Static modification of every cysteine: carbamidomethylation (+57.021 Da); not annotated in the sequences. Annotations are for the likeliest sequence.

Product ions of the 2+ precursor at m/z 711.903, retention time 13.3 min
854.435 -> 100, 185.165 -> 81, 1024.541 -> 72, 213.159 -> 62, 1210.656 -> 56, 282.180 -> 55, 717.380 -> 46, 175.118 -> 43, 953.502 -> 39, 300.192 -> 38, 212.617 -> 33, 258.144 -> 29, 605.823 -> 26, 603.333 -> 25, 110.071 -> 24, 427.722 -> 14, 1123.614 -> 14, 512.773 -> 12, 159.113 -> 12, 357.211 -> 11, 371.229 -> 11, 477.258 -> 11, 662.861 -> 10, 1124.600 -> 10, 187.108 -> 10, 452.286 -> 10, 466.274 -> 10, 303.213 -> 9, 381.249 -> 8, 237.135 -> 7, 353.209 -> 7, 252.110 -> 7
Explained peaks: y1 +R = 175.118; y2 +K = 303.213; y3 +Y = 466.274; y4 +H = 603.333; y5 +N = 717.380; y6 +H = 854.435; y6++ = 427.722; y7 +V = 953.502; y7++ = 477.258; y8 +A = 1024.541; y8++ = 512.773; y9 +V = 1123.614; y10 +S = 1210.656; y10++ = 605.823; b2 +VL = 213.159; b3 +S = 300.192; b3-H2O = 282.180; b4-H2O = 381.249; b5-H2O = 452.286; a2 = 185.165; SV-CO internal = 159.113; SV internal = 187.108; VH internal = 237.135; HN internal = 252.110; SVA internal = 258.144; SVAV internal = 357.211; LSVA internal = 371.229; H immonium = 110.071
Top hit: VLSVAVHNHYKR - 0.99
Chemical formula: C64H103N21O16 | Intensity explained: 93% | Bond coverage: 10 of 11 | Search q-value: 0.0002 | Precursor neutral mass: 1421.791 Da | Stretches of unproven order: V1-L2

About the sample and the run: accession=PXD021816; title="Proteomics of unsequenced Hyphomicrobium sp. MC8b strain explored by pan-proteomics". The sample comes from Hyphomicrobium sp. MC8b. Differential label-free shotgun proteomics of the unsequenced dichloromethane-degrading bacterium Hyphomicrobium sp. MC8b grown with dichloromethane or methanol as sole carbon source (five biological replicates each in the study), searched against a pan-proteome database of 13 Hyphomicrobium genomes. The aim was to identify proteins needed for dichloromethane degradation, notably the DcmA dehalogenase. Sample conditions: strain: MC8b; material: cells; medium: mineral minimal medium; time: exponential phase; genome: PRJEB40967. The protease here was trypsin. Acquired on Q Exactive HF.